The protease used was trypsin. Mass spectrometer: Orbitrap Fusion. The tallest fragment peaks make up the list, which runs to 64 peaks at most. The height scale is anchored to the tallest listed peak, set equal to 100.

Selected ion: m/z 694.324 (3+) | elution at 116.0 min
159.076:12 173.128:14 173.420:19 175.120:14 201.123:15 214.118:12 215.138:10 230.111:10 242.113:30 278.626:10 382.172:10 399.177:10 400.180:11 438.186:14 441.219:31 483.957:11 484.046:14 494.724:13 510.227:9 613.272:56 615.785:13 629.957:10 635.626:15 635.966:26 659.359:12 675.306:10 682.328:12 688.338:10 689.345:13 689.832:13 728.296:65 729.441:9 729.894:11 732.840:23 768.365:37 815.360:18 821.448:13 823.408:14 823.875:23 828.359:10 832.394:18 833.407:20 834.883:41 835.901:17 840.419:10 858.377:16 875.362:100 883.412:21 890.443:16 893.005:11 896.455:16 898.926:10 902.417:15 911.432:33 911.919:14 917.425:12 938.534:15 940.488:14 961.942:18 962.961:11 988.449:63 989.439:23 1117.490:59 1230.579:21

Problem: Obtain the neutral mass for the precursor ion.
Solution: By the relation M = (m/z − 1.00728) × 3, M is 2079.950 Da.

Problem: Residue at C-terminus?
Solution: That is arginine (R).

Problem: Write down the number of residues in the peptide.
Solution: A total of 19 residues.

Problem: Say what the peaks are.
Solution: 175.120 (y1+ +R), 441.219 (y3+ +HE), 278.626 (y4++ +D), 613.272 (y5+ +G), 728.296 (y6+ +D), 875.362 (y7+ +F), 438.186 (y7++), 988.449 (y8+ +L), 494.724 (y8++), 1117.490 (y9+ +E), 1230.579 (y10+ +L), 615.785 (y10++), 732.840 (y12++ +SF), 768.365 (y13++ +A), 832.394 (y14++ +Q), 911.432 (y16++ +GT), 961.942 (y17++ +T), 159.076 (b2+ +GT), 823.875 (y14-NH3++), 902.417 (y16-H2O++), 242.113 (b3-H2O+), 400.180 (b5-H2O+)

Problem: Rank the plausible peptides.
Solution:
#1 GTTGTQASFLELFDGDHER	0.99